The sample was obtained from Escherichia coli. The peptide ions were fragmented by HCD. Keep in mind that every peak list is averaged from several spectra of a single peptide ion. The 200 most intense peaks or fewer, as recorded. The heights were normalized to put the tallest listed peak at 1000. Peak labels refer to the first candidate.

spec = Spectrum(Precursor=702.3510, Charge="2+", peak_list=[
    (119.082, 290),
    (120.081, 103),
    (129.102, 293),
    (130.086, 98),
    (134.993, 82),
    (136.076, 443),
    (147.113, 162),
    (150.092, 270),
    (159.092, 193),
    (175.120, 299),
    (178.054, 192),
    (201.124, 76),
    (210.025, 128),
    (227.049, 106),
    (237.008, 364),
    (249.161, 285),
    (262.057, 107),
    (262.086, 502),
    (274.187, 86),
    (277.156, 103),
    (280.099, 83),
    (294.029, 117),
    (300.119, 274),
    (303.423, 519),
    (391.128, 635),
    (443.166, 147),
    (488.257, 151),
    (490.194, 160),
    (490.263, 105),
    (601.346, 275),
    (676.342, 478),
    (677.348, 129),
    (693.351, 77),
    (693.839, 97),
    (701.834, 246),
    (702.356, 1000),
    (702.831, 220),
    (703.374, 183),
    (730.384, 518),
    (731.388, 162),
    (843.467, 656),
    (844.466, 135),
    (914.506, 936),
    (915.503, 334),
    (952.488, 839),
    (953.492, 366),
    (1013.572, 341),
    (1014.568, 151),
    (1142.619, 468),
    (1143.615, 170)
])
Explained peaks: y1 (175.120), b2 (262.086), b3 (391.128), y4 (488.257), b4 (490.194), y5 (601.346), parent-H2O^2 (693.351), parent-NH3^2 (693.839), parent^2 (702.356), y6 (730.384), y6 M+1 (731.388), y7 (843.467), y7 M+1 (844.466), y8 (914.506), y8 M+1 (915.503), y9 (1013.572), y9 M+1 (1014.568), y10 (1142.619), y10 M+1 (1143.615)
Best match: TC(cam)EVALELNQAR - confident
Mods: carbamidomethylation on C2; Elemental formula: C57H98N18O21S; Calculated monoisotopic mass: 1402.6875 Da; Matched intensity: 50%; Backbone bonds with an ion: 8 of 11; From protein: Probable outer membrane usher protein EcpC (ecpC, P77802); Location: 802-813; Species: Escherichia coli; Stretches of unproven order: T1-C2, N9-A11